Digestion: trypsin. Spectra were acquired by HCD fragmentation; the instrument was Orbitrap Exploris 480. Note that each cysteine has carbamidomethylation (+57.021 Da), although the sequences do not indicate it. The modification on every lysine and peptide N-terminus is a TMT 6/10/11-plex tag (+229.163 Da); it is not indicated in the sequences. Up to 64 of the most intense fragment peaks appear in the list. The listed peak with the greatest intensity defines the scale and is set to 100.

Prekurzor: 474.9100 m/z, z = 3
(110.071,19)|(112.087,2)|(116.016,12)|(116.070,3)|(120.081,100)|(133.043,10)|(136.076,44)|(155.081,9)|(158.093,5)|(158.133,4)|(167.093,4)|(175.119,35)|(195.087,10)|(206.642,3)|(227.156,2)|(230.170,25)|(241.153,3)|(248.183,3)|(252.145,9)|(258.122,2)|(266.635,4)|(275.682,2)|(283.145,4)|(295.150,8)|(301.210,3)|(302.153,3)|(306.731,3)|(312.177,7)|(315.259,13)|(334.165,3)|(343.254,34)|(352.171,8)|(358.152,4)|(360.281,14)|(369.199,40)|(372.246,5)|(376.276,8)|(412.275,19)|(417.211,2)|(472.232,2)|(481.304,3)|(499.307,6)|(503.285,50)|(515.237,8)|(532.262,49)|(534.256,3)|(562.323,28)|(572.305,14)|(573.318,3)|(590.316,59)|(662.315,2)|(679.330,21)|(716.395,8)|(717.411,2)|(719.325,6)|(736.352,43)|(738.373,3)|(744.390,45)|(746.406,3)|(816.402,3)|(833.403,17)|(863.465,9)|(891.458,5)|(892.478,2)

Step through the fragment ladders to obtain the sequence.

Converting the precursor at m/z 474.9100 (3+) to neutral mass gives 1421.708 Da.

From the C-terminus, the y series, with water plus one proton (19.018) as its origin:
y1 175.119: +156.101 = R
y2 312.177: +137.058 = H
y3 369.199: +57.022 = G
y4 532.262: +163.063 = Y
y5 679.330: +147.068 = F
y6 736.352: +57.022 = G
y7 833.403: +97.051 = P
Last y ion to MH+: 589.31 = a gap (residues unknown)

b fragments, read from the N-terminus, starting with one proton (1.007):
b1 343.254: +342.247 = L/I with the terminal +229.16
b2 503.285: +160.031 = C(+57.02)
b3 590.316: +87.031 = S
b5 744.390: +154.074 = perhaps G + P (order unknown)
b6 891.458: +147.068 = F

The matched sequence, ICSPGFYGHR, has a theoretical mass of 1421.708 Da. The mass differences alone cannot distinguish L from I.

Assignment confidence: 0.99
Assignments: 110.071 [imm H], 112.087 [imm R-NH3], 120.081 [imm F], 133.043 [imm C(cam)], 136.076 [imm Y], 155.081 [internal-PG], 158.093 [y1-NH3], 167.093 [internal-GH-CO], 175.119 [y1], 195.087 [internal-GH], 230.170 [whole tag], 258.122 [y4-NH3++], 266.635 [y4++], 295.150 [y2-NH3], 312.177 [y2], 315.259 [a1], 343.254 [b1], 352.171 [y3-NH3], 358.152 [internal-YGH], 369.199 [y3], 503.285 [b2], 515.237 [y4-NH3], 532.262 [y4], 562.323 [a3], 572.305 [b3-H2O], 590.316 [b3], 679.330 [y5], 716.395 [a5], 719.325 [y6-NH3], 736.352 [y6], 744.390 [b5], 833.403 [y7], 863.465 [a6], 891.458 [b6]